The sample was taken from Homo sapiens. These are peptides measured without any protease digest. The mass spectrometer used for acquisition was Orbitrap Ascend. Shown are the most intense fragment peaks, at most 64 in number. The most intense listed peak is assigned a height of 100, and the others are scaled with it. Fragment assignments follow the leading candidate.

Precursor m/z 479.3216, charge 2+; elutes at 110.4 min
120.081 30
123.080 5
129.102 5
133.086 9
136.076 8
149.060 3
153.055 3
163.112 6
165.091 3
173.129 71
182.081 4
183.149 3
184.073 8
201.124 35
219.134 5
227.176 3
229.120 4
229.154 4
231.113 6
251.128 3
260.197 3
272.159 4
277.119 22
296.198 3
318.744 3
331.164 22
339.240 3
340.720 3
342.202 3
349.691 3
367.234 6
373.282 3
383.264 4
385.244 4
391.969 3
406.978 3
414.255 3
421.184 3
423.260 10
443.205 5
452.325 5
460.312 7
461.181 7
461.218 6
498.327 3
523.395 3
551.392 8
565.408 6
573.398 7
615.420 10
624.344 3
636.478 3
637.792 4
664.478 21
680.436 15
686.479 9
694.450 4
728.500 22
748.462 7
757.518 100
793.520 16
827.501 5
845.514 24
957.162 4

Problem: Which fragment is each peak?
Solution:
260.197 y2+ +LK
373.282 y3+ +L
460.312 y4+ +S
573.398 y5+ +L
686.479 y6+ +L
757.518 y7+ +A
201.124 b2+ +TV
272.159 b3+ +A
385.244 b4+ +L
498.327 b5+ +L
129.102 y1-H2O+
367.234 b4-H2O+
680.436 b7-H2O+
793.520 b8-H2O+
173.129 a2+
227.176 internal LL

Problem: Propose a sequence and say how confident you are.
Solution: TVALLSLLK
Posterior probability: 99%

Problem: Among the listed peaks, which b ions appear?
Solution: b2, b3, b4 and b5.

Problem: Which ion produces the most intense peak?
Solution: m/z 757.518 = y7+; the last 7 residues (ALLSLLK), charge 1+.